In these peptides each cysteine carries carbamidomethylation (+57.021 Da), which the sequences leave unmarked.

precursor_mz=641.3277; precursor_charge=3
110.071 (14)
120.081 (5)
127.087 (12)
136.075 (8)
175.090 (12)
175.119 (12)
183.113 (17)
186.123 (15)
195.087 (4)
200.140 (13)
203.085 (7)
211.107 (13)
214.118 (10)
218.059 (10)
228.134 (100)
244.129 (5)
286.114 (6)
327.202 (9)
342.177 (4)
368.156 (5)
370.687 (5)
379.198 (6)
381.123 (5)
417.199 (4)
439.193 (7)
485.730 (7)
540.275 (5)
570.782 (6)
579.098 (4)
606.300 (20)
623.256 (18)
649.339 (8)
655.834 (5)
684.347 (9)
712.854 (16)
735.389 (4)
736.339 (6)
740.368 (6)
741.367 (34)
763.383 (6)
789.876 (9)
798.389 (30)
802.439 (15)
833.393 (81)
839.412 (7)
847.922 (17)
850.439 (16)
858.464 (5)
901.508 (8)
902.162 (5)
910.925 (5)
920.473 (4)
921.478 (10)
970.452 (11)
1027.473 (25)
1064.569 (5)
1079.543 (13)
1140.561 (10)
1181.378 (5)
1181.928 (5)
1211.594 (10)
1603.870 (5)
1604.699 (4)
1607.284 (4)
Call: LNVNGGGVALGHPIGSSGCR - 0.99
Modified residues: only the fixed ones
Chemical formula: C79H132N28O26S
Calculated monoisotopic mass: 1920.9588 Da
Matched intensity: 69%
Residues whose order the peaks leave open: L1-N2, G15-C19
Peak assignments:
  110.071 immonium H
  175.119 y1
  186.123 internal NV-CO
  195.087 internal GH
  200.140 a2
  211.107 b2-NH3
  214.118 internal NV
  218.059 internal GC
  228.134 b2
  286.114 internal NGGG
  327.202 b3
  417.199 y8++
  485.730 y9++
  570.782 y11++
  606.300 y12++
  623.256 y6
  655.834 y13++
  684.347 y14++
  712.854 y15++
  736.339 y7
  741.367 y16++
  789.876 y17-NH3++
  798.389 y17++
  833.393 y8
  839.412 y18-NH3++
  847.922 y18++
  970.452 y9
  1027.473 y10
  1140.561 y11
  1211.594 y12

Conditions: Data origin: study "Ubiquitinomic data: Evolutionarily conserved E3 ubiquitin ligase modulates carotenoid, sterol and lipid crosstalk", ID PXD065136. The analysed material came from Phaffia rhodozyma. The sample: strain: CBS 6938; material: cells; time: 12 h culture; extract: K-ε-GG ubiquitin remnant peptide enrichment. The proteins were cleaved with trypsin. Spectra were recorded on Q Exactive HF-X using HCD fragmentation.